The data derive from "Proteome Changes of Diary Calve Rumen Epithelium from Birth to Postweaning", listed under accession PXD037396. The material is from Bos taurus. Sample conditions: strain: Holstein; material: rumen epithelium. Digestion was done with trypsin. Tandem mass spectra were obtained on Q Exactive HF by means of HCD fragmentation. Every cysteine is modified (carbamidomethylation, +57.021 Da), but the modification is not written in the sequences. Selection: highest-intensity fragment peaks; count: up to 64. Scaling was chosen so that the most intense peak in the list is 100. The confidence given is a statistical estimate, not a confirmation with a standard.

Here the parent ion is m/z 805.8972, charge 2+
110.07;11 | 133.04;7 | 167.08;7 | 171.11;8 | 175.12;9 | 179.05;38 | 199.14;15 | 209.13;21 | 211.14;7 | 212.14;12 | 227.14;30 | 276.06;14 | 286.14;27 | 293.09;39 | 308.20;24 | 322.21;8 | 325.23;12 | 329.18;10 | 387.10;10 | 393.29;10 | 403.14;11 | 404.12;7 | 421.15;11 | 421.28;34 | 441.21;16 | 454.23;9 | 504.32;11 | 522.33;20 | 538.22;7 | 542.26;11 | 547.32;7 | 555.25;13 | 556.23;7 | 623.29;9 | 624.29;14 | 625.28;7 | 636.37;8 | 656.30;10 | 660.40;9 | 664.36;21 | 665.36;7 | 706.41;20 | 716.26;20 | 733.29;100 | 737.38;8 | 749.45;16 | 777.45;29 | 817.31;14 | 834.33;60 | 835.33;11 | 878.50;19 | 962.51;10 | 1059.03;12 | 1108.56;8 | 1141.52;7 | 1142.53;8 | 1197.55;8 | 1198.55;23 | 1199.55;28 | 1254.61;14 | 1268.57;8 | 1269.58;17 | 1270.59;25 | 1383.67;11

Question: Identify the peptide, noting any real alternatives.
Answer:
#1 LGDAPPLITPGSAQNC (prob. 0.99)

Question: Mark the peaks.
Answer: imm C(cam) 133.04 | b_2 171.11 | y_1 179.05 | int. PL 211.14 | y_2-NH3 276.06 | b_3 286.14 | y_2 293.09 | int. PPL 308.20 | y_3-H2O 403.14 | y_3-NH3 404.12 | y_3 421.15 | int. PPLI 421.28 | int. PGSAQ 441.21 | b_5 454.23 | int. PPLIT 522.33 | int. PGSAQN 555.25 | a_7 636.37 | b_7 664.36 | y_7-NH3 716.26 | y_7 733.29 | a_8 749.45 | b_8 777.45 | y_8-NH3 817.31 | y_8 834.33 | b_9 878.50 | y_12 1254.61

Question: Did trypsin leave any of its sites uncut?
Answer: None.